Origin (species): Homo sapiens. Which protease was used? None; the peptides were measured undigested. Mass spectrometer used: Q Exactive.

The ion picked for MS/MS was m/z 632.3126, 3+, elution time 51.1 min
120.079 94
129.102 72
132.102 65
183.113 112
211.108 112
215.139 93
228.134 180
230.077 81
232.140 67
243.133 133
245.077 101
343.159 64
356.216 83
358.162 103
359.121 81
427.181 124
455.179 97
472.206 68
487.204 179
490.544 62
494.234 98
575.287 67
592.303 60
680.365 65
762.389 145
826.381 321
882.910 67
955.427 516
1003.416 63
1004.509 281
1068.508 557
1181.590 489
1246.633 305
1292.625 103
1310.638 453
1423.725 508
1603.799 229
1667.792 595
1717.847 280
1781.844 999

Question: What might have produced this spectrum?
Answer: LNDELEIIEGM[+15.9949]KFDRG
Confidence: very high, 99%

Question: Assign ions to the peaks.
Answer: y2 +RG 232.140; y4 +FD 494.234; y7 +GM[+15.9949]K 826.381; y8 +E 955.427; y9 +I 1068.508; y10 +I 1181.590; y11 +E 1310.638; y12 +L 1423.725; y14 +DE 1667.792; y15 +N 1781.844; b2 +LN 228.134; b3 +D 343.159; b4 +E 472.206; y7-CH4SO 762.389; y9-CH4SO 1004.509; y11-CH4SO 1246.633; y11-H2O 1292.625; y14-CH4SO 1603.799; y15-NH3^2 882.910; b2-NH3 211.108; b4-NH3 455.179; int. EL-CO 215.139; int. ND 230.077; int. EL 243.133; int. DE 245.077; int. LEI 356.216; int. DEL 358.162; int. NDE 359.121; int. DELE 487.204; imm(F) 120.079